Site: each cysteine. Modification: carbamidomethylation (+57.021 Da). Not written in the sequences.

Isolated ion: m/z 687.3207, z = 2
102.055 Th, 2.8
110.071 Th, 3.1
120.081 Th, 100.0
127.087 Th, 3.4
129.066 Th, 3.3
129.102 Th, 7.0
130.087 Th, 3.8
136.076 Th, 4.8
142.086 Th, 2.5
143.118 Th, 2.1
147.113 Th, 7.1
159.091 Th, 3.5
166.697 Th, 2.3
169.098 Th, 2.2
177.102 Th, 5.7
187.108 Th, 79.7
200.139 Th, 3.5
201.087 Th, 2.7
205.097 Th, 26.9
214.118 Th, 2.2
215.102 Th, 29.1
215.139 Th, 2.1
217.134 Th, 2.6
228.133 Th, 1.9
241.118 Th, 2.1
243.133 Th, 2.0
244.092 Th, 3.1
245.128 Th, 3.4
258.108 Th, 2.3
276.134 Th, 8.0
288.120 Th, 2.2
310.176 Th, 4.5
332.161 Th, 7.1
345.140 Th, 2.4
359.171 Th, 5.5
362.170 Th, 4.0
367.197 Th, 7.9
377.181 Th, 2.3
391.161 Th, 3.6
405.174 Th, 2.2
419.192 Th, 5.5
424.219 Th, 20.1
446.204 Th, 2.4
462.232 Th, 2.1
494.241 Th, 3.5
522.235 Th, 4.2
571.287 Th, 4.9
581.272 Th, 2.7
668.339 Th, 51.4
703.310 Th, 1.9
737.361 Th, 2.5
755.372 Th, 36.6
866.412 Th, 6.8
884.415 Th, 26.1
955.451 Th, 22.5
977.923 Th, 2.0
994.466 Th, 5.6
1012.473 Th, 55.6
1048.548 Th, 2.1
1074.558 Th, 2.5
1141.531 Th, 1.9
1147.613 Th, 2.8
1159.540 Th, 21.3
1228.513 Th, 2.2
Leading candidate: DVFGAQ[Deamidated]SPFGGYK (confidence 99%)
Molecular formula: C64H88N14O20
Precursor error: -2.2 ppm
Share of listed intensity explained: 88%
From protein: Aldehyde dehydrogenase, mitochondrial (ALDH2, P05091)
Position in protein: 474-486
Organism: Homo sapiens
Ion assignments: y1 = 147.113; y2 = 310.176; y3 = 367.197; y4 = 424.219; y5 = 571.287; y6 = 668.339; y7 = 755.372; y8 = 884.415; y9 = 955.451; y10 = 1012.473; y11 = 1159.540; b2 = 215.102; b3 = 362.170; b4 = 419.192; y1-18 = 129.102; y1-17 = 130.087; y7-18 = 737.361; y10-18 = 994.466; y11-18 = 1141.531; a2 = 187.108; internal GA = 129.066; internal FG-28 = 177.102; internal AQ[Deamidated] = 201.087; internal FG = 205.097; internal PF-28 = 217.134; internal PF = 245.128; internal GAQ[Deamidated] = 258.108; internal FGA = 276.134; internal AQ[Deamidated]S = 288.120; internal SPF = 332.161; internal GAQ[Deamidated]S = 345.140; internal PFGG = 359.171; internal FGAQ[Deamidated] = 405.174; internal PFGGY = 522.235; imm(F) = 120.081; imm(Y) = 136.076

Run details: This sample is of Homo sapiens origin. Experimental condition: clinical group: histologically normal; time: adult; material: liver; extract: basic reversed-phase peptide fractionation; method: basic reversed-phase fractionation, LTQ Orbitrap Velos; fraction: 22. The peptide ions were fragmented by HCD.